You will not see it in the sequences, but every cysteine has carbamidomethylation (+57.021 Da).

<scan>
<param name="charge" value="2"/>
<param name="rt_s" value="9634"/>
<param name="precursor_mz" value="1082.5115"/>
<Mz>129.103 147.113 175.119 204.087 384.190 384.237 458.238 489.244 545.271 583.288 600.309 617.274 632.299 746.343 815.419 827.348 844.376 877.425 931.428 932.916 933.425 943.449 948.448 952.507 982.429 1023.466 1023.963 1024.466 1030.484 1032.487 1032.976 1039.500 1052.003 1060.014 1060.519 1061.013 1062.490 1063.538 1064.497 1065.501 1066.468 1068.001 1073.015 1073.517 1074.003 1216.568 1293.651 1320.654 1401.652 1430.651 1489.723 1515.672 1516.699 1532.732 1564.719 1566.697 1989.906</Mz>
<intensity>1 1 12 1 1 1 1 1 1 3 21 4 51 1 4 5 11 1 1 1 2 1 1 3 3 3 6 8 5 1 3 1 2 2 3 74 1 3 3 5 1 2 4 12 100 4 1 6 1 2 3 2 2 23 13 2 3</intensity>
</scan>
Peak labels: 1074.003 [parent-NH3 2+]; 632.299 [y6]; 1532.732 [b14]; 600.309 [b5]; 1564.719 [y15]; 1073.517 [parent-H2O 2+]; 175.119 [y1]; 844.376 [y8]; 1320.654 [b12]; 827.348 [y8-NH3]; 1030.484 [y10]; 1216.568 [y12]; 583.288 [b5-NH3]; 1989.906 [b19]; 1401.652 [y14]; 458.238 [y4]; 384.237 [b3]; 931.428 [b8-NH3]; 948.448 [b8]; 943.449 [y9]; 877.425 [b7]; 384.190 [y3-NH3]; 746.343 [b6-NH3]; 545.271 [y5]
Proposed sequence: [Carbamyl]-ALRTDYNASVSVPDSSGPER
Estimated confidence: confident
Modified residues: carbamylation on the N-terminus
Elemental formula: C89H142N28O35
Calculated monoisotopic mass: 2163.0192 Da
Mass error: -5.0 ppm
Explained intensity: 64%
Bonds covered: 12 of 19
Source protein: Heterogeneous nuclear ribonucleoprotein K (HNRNPK, P61978)
Observed mass: 2163.008 Da
Residues the ladder does not order: A1-R3, T4-D5, S9-V10, P13-D14, G17-E19

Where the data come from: Source species: Homo sapiens. Digestion was done with trypsin. Fragmented using HCD.